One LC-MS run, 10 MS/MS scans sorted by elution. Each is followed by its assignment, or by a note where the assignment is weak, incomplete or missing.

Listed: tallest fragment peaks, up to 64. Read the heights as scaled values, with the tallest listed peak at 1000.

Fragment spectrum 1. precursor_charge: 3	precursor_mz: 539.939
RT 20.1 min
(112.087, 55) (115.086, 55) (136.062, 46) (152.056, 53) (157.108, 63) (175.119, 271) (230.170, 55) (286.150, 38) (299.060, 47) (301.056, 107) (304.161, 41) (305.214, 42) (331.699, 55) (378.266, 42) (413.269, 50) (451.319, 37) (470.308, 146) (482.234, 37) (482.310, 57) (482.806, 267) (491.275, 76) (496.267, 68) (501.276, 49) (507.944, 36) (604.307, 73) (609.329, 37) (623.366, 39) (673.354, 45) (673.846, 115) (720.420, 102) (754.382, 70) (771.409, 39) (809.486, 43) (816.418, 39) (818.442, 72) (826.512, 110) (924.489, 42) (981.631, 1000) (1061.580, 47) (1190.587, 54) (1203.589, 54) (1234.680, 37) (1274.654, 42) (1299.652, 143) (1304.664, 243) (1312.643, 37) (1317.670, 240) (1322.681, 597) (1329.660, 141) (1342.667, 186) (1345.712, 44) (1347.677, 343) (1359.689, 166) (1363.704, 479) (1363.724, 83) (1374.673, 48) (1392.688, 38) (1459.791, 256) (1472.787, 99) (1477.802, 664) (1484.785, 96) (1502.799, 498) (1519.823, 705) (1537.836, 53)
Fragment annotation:
* 175.12 = y1
* 304.16 = y2
* 331.70 = b3++
* 157.11 = y1-H2O
* 286.15 = y2-H2O
* 771.41 = y6-H3PO4
* 818.44 = b5-H3PO4
* 1345.71 = b9-H3PO4
* 673.35 = b9-H3PO4++
* 112.09 = imm R-NH3
* 305.21 = cleaved tag
Rank 1: [TMTpro]-SNRSS[Phospho]IERER [low, 55%]; else [TMTpro]-SNRS[Phospho]SIERER [very low, 25%]
Too few site-determining ions to place the modification firmly.

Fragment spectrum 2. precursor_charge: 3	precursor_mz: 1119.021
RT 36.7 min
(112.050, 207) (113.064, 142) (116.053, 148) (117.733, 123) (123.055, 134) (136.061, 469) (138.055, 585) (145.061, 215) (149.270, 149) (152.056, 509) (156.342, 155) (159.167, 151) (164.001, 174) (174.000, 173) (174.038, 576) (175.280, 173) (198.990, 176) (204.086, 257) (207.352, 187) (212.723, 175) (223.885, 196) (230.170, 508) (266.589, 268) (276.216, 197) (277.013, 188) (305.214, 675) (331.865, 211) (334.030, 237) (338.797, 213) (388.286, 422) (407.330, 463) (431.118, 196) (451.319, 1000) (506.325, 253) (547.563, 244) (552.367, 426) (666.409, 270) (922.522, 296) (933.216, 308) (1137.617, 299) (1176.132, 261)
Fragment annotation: no ion series assigned
Rank 1: none found

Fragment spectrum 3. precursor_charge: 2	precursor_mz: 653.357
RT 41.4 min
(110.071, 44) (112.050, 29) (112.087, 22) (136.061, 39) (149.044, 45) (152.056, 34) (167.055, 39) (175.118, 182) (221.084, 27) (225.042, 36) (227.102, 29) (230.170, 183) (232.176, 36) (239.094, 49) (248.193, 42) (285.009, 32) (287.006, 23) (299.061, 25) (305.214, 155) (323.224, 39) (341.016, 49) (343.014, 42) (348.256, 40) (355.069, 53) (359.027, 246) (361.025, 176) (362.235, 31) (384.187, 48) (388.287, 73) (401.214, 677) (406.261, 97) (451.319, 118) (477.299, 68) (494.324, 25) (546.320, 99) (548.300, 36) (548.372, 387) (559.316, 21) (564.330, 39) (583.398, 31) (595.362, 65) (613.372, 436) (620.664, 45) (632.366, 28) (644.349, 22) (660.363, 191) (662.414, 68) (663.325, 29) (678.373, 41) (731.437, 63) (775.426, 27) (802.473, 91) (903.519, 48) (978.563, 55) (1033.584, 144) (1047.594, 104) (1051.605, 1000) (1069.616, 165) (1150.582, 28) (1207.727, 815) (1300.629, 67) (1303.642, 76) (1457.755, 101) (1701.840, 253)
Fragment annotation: no ion series assigned
Rank 1: no reliable match

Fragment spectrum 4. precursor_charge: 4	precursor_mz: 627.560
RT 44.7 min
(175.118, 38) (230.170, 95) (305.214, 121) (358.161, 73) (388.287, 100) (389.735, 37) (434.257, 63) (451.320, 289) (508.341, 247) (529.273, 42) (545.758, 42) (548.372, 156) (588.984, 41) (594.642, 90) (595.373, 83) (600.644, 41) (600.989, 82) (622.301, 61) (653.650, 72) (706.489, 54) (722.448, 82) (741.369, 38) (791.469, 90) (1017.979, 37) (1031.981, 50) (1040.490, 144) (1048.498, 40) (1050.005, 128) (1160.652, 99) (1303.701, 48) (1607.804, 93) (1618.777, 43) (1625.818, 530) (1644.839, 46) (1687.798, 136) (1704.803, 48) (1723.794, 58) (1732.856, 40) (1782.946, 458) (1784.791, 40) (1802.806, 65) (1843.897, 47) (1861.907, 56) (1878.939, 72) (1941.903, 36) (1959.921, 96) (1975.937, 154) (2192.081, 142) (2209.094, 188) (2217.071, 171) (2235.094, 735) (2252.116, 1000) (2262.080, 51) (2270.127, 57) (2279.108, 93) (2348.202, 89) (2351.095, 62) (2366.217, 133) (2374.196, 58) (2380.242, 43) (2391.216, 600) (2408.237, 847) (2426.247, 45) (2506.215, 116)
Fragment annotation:
* 451.32 = y1
* 722.45 = y3
* 434.26 = b1
* 1941.90 = b12
* 1732.86 = y11-H2O
* 1687.80 = b11-H3PO4
* 1843.90 = b12-H3PO4
* 305.21 = cleaved tag
Rank 1: [TMTpro]-ES[Phospho]RPSEEREWDRDK[TMTpro] [low, 50%]; else [TMTpro]-ESRPS[Phospho]EEREWDRDK[TMTpro] [very low, 20%]
Too few site-determining ions to place the modification firmly.

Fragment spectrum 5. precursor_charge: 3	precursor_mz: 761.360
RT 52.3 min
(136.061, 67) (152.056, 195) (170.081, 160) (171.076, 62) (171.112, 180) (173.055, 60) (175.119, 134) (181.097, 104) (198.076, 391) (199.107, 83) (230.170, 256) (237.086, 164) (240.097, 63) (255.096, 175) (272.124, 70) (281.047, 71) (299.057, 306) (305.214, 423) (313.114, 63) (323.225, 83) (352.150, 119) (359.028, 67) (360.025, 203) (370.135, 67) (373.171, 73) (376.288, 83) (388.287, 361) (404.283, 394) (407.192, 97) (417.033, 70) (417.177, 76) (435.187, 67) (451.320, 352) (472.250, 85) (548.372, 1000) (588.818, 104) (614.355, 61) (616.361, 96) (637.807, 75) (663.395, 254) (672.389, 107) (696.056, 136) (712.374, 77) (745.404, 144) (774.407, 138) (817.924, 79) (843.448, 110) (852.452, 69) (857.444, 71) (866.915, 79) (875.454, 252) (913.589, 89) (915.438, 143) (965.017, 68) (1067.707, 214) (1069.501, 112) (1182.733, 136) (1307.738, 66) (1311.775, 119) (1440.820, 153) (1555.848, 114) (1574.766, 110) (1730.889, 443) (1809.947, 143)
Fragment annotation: no ion series assigned
Rank 1: unknown

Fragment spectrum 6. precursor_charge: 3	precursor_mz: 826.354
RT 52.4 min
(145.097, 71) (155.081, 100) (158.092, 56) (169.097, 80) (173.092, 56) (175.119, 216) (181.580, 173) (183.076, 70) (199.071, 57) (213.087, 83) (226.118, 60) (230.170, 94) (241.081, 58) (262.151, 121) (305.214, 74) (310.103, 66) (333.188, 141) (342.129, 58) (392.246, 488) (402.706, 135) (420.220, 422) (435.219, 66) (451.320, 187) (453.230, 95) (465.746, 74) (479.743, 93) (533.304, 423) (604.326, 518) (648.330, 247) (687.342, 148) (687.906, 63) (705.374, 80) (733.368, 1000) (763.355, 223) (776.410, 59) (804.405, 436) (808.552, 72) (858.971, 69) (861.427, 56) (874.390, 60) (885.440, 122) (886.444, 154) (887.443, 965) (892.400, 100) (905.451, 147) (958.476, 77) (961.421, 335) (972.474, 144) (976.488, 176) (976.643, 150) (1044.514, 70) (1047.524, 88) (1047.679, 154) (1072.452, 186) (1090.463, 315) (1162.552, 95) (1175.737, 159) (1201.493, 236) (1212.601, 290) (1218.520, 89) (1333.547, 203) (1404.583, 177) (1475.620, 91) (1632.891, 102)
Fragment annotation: no ion series assigned
Rank 1: no peptide assigned

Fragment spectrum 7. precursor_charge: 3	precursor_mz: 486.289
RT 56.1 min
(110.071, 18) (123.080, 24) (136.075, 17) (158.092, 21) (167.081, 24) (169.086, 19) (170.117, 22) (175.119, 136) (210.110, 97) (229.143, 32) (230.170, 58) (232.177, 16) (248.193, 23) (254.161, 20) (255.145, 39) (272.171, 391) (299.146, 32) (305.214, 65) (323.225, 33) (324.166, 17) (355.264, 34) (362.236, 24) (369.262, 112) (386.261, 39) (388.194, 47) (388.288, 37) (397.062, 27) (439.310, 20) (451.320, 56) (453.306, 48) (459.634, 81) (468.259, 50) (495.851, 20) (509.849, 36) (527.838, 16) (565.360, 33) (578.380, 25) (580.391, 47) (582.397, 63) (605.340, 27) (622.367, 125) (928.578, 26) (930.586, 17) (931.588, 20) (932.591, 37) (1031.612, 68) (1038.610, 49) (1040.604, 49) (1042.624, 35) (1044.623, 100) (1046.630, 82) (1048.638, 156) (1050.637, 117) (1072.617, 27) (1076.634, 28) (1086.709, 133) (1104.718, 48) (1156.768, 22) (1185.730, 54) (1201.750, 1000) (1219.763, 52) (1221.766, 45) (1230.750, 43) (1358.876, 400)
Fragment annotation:
* 175.12 = y1
* 272.17 = y2
* 369.26 = b1++
* 453.31 = b3++
* 509.85 = b4++
* 158.09 = y1-NH3
* 254.16 = y2-H2O
* 255.15 = y2-NH3
* 622.37 = y6-H3PO4
* 305.21 = cleaved tag
Rank 1: [TMTpro]-K[TMTpro]PALS[Phospho]PR [fairly high, 85%]

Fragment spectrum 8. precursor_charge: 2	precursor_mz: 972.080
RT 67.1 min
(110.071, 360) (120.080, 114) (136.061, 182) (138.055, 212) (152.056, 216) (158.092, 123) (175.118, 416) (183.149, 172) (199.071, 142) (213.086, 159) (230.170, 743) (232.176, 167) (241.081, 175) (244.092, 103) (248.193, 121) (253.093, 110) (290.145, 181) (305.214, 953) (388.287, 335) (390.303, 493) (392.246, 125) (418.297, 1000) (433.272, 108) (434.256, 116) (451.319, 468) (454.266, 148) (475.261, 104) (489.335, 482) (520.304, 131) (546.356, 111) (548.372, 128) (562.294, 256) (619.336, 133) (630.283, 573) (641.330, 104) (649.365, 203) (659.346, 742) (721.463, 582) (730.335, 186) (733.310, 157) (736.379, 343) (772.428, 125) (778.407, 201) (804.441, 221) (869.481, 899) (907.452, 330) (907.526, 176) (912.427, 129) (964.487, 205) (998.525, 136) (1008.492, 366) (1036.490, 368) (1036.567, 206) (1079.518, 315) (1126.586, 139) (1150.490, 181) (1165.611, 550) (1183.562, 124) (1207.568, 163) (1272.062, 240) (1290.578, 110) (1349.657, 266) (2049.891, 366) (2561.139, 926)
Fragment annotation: no ion series assigned
Rank 1: unassigned

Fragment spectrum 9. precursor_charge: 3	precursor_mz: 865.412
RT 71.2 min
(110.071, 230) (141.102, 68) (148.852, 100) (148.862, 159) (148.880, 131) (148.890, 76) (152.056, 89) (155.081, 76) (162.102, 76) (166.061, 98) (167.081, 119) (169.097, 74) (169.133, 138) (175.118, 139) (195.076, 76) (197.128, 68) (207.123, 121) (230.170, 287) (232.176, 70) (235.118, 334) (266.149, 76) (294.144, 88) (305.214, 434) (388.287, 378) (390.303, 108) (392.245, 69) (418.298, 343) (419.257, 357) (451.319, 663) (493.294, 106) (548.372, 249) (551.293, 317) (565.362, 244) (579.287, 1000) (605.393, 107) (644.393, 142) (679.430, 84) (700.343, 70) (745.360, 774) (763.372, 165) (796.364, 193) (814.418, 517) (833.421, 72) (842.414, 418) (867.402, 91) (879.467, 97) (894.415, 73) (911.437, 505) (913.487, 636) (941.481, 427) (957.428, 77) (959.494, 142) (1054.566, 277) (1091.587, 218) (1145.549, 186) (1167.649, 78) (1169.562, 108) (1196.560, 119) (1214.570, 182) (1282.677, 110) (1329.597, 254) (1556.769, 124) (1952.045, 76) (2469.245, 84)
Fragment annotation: no ion series assigned
Rank 1: not identified

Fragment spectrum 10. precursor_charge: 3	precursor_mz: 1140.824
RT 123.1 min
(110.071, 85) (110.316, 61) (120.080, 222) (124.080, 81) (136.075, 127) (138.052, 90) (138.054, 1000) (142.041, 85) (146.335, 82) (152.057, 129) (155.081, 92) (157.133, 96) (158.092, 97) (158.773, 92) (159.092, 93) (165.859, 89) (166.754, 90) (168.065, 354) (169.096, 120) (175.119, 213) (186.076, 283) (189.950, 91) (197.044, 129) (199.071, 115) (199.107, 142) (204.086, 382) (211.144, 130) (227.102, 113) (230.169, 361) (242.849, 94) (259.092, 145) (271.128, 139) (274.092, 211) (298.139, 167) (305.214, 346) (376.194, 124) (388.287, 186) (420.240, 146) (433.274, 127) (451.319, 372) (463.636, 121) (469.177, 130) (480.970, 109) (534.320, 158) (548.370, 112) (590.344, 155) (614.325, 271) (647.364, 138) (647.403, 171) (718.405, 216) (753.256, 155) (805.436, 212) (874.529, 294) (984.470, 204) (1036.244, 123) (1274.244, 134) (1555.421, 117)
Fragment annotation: no ion series assigned
Rank 1: no reliable match

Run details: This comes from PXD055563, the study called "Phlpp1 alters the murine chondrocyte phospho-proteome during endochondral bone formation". Organism(s): Mus musculus. Conditions of this sample: material: chondrocytes; extract: phosphopeptide enriched (Fe-NTA); fraction: 08. Peptides were produced with trypsin as the protease. MS/MS acquired on Orbitrap Fusion Lumos.